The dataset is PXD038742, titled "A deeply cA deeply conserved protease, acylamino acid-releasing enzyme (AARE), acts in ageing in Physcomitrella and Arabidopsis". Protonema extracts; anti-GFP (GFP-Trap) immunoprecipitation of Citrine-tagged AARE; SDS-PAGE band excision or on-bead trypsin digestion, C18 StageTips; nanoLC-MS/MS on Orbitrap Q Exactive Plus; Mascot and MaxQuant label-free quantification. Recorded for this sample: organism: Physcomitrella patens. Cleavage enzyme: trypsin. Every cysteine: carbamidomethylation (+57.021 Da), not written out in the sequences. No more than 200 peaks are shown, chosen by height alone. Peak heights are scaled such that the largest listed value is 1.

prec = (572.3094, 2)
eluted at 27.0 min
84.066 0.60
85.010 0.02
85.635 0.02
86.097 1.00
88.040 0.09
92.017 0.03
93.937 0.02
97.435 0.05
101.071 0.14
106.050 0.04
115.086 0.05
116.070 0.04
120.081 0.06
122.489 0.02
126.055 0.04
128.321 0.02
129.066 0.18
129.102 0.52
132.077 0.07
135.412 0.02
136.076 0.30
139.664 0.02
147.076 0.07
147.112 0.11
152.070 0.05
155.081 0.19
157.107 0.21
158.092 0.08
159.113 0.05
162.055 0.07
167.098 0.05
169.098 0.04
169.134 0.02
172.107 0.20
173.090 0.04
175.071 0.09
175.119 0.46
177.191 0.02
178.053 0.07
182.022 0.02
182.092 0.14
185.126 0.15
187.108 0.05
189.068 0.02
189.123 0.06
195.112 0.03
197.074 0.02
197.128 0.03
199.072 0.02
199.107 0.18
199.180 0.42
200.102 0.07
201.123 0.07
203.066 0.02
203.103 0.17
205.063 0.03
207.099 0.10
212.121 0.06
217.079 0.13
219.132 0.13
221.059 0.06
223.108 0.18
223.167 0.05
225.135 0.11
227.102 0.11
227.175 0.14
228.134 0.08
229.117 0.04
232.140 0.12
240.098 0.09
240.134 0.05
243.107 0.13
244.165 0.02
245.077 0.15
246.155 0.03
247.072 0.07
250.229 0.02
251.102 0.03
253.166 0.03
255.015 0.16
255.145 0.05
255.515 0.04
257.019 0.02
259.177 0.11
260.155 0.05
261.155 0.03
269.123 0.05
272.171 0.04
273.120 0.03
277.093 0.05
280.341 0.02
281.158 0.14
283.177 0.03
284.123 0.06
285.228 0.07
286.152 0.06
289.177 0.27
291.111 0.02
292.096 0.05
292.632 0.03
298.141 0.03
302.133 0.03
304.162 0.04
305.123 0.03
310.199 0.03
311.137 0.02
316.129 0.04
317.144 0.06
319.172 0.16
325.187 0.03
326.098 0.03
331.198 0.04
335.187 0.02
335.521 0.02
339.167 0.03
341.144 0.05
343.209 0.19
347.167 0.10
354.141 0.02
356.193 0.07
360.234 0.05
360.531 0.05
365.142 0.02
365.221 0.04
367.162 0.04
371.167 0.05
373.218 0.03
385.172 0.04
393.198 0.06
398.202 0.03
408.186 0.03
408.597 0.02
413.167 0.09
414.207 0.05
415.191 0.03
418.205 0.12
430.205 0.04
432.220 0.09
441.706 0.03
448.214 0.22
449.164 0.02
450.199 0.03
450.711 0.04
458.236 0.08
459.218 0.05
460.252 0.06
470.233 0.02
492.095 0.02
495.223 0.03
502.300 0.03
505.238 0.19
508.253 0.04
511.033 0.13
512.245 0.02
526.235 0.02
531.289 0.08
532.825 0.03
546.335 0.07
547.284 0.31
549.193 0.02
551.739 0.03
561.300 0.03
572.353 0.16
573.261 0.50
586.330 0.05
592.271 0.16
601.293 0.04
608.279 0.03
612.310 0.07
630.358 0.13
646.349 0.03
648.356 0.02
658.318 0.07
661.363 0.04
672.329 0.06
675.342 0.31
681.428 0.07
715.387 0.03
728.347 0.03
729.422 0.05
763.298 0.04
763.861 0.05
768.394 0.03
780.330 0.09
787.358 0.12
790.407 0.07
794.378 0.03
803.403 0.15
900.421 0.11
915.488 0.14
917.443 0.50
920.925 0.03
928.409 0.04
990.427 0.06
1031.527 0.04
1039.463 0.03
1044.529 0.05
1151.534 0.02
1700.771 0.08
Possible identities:
1. ILNQQVESGR (confidence 0.99)
Modifications: none; Formula: C47H82N16O17; Monoisotopic mass: 1142.6044 Da; Bond coverage: 8 of 9; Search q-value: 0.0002; Precursor neutral mass: 1142.604 Da; Residues whose order the peaks leave open: none
Ions assigned:
mz,ion
175.119,y1+
232.140,y2+
319.172,y3+
448.214,y4+
547.284,y5+
675.342,y6+
803.403,y7+
917.443,y8+
227.175,b2+
157.107,y1-H2O+
158.092,y1-NH3+
430.205,y4-H2O+
658.318,y6-NH3+
393.198,y7-H2O++
900.421,y8-NH3+
450.711,y8-NH3++
199.180,a2+
356.193,internal LNQ
371.167,internal NQQ
470.233,internal NQQV
86.097,L/I immonium
101.071,Q immonium
Apparently also in the isolation window: PEGEVVASPTR, 2+, precursor 571.30. Ions: b2+ 227.102, b3+ 284.123, y3+ 373.218, b4+ 413.167, y4+ 460.252, y5+ 531.289, y6+ 630.358, y7+ 729.422, y9+ 915.488, y10+ 1044.529